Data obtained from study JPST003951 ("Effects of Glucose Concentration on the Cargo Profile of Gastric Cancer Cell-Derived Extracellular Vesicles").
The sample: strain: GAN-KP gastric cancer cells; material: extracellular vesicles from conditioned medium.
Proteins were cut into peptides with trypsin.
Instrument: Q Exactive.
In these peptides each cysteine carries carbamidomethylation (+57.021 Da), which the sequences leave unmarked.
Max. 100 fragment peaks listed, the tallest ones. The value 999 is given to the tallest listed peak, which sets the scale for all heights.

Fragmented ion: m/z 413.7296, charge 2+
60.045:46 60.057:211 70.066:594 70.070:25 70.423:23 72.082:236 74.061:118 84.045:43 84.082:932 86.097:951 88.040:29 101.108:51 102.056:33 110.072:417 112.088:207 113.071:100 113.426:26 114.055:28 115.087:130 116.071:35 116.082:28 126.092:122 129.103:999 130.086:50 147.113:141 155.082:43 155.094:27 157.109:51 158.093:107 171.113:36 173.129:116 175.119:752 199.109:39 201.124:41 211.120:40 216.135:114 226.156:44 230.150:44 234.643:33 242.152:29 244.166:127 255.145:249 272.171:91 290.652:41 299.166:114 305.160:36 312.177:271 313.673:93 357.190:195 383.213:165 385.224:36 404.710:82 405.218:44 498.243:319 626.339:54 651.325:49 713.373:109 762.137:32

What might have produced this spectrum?
1. LSKDAHR (prob. 99%)

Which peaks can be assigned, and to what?
y1 175.12, y2 312.18, y3 383.21, y4 498.24, y5 626.34, y5 2+ 313.67, y6 713.37, y6 2+ 357.19, b2 201.12, y1-H2O 157.11, y1-NH3 158.09, y5-NH3 2+ 305.16, a2 173.13, prec-NH3 2+ 405.22, immonium S 60.05, immonium K-NH3 84.08, immonium L/I 86.10, immonium D 88.04, immonium K 101.11, immonium H 110.07, immonium R-NH3 112.09